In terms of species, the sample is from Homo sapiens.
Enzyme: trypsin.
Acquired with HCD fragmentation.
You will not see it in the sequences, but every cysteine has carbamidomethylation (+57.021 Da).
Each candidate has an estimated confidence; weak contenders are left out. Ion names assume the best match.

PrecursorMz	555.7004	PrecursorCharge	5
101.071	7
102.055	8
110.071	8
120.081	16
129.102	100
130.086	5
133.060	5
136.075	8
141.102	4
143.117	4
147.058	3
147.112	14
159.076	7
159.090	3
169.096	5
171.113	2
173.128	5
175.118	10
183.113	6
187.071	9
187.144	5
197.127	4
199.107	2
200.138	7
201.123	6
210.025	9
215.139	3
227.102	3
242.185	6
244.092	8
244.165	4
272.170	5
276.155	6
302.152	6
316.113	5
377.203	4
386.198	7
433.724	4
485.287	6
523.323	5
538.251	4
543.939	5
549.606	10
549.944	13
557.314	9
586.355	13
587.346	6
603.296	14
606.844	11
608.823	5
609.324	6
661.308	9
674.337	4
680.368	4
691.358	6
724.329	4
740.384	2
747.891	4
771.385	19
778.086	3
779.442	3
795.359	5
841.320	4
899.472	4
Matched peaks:
y1	147.112
y2	276.155
y3	377.203
y5	603.296
y5(2+)	302.152
y6	674.337
y7	771.385
y7(2+)	386.198
y8	899.472
y10(2+)	557.314
y11(2+)	606.844
y13(3+)	485.287
y19(3+)	740.384
y20(3+)	778.086
b2	200.138
b11(2+)	661.308
y1-H2O	129.102
y1-NH3	130.086
b2-NH3	183.113
immonium Q	101.071
immonium E	102.055
immonium F	120.081
Rank 1: AKDQLTCNKFDLKVTIKPAPETEK
Confidence: confident
PTMs: only the fixed ones
Elemental formula: C122H204N32O39S
Calculated mass: 2773.4684 Da
Share of listed intensity explained: 53%
Species: Homo sapiens
Stretches of unproven order: A1-K2, D3-Q4, T6-D11, L12-K13, T15-I16, P20-E21